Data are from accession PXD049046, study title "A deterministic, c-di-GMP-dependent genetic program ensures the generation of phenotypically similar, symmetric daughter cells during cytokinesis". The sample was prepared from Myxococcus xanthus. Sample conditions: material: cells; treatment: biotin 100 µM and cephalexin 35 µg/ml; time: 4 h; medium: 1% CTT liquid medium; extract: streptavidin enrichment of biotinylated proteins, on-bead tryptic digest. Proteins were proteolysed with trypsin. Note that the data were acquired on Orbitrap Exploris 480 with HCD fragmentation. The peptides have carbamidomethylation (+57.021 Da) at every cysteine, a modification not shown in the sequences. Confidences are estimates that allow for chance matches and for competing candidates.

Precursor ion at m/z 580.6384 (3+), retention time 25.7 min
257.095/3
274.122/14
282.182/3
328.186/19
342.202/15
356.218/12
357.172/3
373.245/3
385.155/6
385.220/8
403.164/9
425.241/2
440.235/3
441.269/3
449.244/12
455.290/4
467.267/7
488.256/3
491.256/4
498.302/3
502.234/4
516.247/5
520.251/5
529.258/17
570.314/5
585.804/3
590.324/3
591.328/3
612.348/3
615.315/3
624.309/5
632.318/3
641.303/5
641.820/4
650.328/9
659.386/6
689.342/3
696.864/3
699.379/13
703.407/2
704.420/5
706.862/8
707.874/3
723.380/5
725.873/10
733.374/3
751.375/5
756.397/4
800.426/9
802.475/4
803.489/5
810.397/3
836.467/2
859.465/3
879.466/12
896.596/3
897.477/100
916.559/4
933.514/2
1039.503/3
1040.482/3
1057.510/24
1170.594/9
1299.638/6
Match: DIVLELCPTSNLHTK
Certainty: 0.50
Runners-up: DLVLELCPTSNLHTK 0.50
Neutral mass: 1738.893 Da
What each peak is (best match):
274.122,int LC
328.186,b3
342.202,int VLE
356.218,int LEL
385.155,int ELC-H2O
385.220,y3
403.164,int ELC
440.235,y8-H2O²⁺
441.269,b4
449.244,y8²⁺
455.290,int IVLE
498.302,y4
516.247,int LELC
520.251,y9-H2O²⁺
529.258,y9²⁺
570.314,b5
585.804,y10²⁺
612.348,y5
650.328,y11²⁺
699.379,y6
706.862,y12²⁺
756.397,y13²⁺
800.426,y7
879.466,y8-H2O
897.477,y8
1039.503,y9-H2O
1040.482,y9-NH3
1057.510,y9
1170.594,y10
1299.638,y11